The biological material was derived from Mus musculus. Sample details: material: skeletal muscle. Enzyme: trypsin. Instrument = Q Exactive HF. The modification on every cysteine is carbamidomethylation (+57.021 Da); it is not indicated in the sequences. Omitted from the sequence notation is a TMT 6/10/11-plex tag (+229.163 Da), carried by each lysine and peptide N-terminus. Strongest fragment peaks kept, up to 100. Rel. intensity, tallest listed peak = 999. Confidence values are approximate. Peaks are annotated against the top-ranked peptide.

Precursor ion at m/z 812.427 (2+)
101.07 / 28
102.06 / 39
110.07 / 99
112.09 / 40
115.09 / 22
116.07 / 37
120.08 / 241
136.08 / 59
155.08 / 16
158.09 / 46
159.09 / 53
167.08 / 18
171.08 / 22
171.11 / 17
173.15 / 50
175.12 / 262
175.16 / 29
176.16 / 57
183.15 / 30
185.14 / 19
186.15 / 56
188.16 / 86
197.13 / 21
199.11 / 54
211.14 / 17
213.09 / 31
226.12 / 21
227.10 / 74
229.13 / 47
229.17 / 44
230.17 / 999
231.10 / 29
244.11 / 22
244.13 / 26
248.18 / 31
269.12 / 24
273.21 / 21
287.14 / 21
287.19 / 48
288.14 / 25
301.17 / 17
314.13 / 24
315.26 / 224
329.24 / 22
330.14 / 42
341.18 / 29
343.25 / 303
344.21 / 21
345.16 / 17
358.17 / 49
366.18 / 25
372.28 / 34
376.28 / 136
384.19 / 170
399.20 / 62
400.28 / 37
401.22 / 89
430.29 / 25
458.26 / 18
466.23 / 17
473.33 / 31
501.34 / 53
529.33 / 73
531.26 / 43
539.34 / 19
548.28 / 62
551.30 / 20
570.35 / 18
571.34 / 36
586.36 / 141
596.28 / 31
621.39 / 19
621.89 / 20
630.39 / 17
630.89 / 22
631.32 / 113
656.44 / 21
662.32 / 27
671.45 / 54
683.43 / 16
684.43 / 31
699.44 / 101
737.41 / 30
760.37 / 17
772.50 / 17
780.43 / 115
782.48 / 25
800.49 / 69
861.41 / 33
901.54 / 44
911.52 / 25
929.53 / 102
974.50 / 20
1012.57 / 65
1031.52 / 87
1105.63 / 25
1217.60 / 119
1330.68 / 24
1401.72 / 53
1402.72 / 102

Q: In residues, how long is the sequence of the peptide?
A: Peptide length = 11 residues.

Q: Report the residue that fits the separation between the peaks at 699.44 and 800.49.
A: A difference of 101.05 is observed; it matches threonine (T), residue mass 101.05.

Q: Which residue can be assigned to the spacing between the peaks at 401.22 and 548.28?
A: The spacing of 147.06 matches phenylalanine (F), whose residue mass is 147.07.

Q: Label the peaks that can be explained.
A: 175.12: y_1 +R | 401.22: y_3 +PE | 548.28: y_4 +F | 343.25: b_1 +L | 529.33: b_2 +W | 586.36: b_3 +G | 699.44: b_4 +L | 800.49: b_5 +T | 929.53: b_6 +E | 158.09: y_1-NH3 | 287.14: y_2-NH3 | 384.19: y_3-NH3 | 531.26: y_4-NH3 | 631.32: y_5-CH4SO | 760.37: y_6-CH4SO | 861.41: y_7-CH4SO | 974.50: y_8-CH4SO | 1031.52: y_9-CH4SO | 1217.60: y_10-CH4SO | 782.48: b_5-H2O | 911.52: b_6-H2O | 1012.57: b_7-CH4SO | 315.26: a_1 | 501.34: a_2 | 671.45: a_4 | 772.50: a_5 | 901.54: a_6 | 780.43: precursor-CH4SO++ | 102.06: imm. E | 112.09: imm. R-NH3 | 120.08: imm. F | 159.09: imm. W | 230.17: intact tag

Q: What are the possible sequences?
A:
1. LWGLTEM[Oxidation]FPER	0.99

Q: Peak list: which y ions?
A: y1, y3 and y4.

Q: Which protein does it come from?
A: Mitochondrial import receptor subunit TOM22 homolog (Tomm22, Q9CPQ3), residues 48 to 58.